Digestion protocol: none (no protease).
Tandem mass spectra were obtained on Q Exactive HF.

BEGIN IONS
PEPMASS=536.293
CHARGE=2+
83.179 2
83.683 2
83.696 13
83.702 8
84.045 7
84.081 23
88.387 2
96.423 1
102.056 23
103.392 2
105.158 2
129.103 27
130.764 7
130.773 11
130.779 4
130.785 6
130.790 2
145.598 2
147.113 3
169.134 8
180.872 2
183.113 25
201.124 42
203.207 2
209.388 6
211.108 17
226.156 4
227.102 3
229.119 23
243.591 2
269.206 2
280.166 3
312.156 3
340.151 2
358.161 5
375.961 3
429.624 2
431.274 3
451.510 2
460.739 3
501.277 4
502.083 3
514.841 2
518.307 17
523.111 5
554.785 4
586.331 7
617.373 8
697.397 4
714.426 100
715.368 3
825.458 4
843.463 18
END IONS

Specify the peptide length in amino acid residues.
Length: 9 residues.

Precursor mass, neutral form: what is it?
Using (m/z − 1.00728) × 2, the mass is 1070.571 Da.

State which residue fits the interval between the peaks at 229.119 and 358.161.
The interval measures 129.042 and matches glutamate (E), residue mass 129.043.

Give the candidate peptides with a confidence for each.
EVEPVSRQK
Match probability: 0.99

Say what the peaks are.
714.43: y6, 201.12: a2, 129.10: y1-H2O, 229.12: b2, 102.06: a1, 84.08: immonium K-NH3, 843.46: y7, 518.31: y4, 211.11: b2-H2O, 617.37: y5, 84.05: immonium E-H2O, 358.16: b3, 697.40: y6-NH3, 825.46: y7-H2O, 501.28: y4-NH3, 431.27: y3, 227.10: int. EP, 147.11: y1, 340.15: b3-H2O